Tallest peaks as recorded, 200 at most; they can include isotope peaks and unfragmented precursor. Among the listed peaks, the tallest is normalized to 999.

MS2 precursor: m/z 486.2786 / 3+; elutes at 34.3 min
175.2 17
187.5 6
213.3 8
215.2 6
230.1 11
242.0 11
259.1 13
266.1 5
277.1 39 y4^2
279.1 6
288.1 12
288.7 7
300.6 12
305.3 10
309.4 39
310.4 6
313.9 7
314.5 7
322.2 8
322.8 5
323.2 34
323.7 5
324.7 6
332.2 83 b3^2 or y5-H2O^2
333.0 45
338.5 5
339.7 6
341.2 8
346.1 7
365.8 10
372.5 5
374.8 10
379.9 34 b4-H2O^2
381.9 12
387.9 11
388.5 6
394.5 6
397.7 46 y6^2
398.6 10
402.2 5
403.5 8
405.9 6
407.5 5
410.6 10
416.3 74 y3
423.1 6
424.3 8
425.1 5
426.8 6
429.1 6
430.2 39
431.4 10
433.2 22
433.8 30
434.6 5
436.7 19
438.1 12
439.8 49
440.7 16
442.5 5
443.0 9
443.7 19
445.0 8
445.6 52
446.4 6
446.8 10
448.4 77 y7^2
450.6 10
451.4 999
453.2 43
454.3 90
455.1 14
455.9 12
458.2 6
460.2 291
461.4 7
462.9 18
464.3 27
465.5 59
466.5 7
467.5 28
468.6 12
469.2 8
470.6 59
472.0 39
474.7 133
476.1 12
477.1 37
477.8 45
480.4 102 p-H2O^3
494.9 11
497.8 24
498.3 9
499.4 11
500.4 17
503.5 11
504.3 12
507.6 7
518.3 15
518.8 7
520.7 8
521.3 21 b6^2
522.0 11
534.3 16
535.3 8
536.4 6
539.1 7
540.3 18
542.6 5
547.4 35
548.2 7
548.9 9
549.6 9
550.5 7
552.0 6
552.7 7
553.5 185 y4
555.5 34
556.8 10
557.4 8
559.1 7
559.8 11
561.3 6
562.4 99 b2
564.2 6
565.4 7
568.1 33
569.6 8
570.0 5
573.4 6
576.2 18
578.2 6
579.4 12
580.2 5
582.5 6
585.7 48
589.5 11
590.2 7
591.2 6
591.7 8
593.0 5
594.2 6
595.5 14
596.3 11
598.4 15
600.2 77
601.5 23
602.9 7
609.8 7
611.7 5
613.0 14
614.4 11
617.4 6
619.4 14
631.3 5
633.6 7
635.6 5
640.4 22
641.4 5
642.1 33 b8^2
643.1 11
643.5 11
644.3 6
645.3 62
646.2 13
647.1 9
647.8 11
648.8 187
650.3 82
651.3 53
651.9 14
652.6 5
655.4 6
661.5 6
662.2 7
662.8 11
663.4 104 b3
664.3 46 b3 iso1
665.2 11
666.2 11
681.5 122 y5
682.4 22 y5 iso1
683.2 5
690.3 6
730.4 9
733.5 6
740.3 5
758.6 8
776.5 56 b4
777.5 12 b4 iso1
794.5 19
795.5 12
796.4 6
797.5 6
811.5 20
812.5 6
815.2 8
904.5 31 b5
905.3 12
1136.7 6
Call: [TMTpro]-QETIQHQLR, very high, 99%
Mods: a TMTpro tag on the N-terminus
Chemical formula: C56[13C]7H106N18[15N]2O19
Calculated mass: 1455.8119 Da
Intensity explained: 22%
Backbone bonds with an ion: 6 of 8
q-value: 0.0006
Source protein: Intraflagellar transport protein 81 homolog (Ift81, O35594)
Residues: 439-447
Taxon: Mus musculus
Order taken from the database: Q1-E2, Q7-L8

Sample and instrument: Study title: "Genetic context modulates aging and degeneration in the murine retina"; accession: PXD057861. Origin (species): Mus musculus. Sample details: material: retina; mixed conditions: nine mouse strains at 4, 12 and 18 months, both sexes, plus pooled carrier channel. Enzymatic digestion was performed using trypsin. Instrument: Orbitrap Eclipse; fragmentation: CID. Fragment m/z values are accurate only to about 0.5.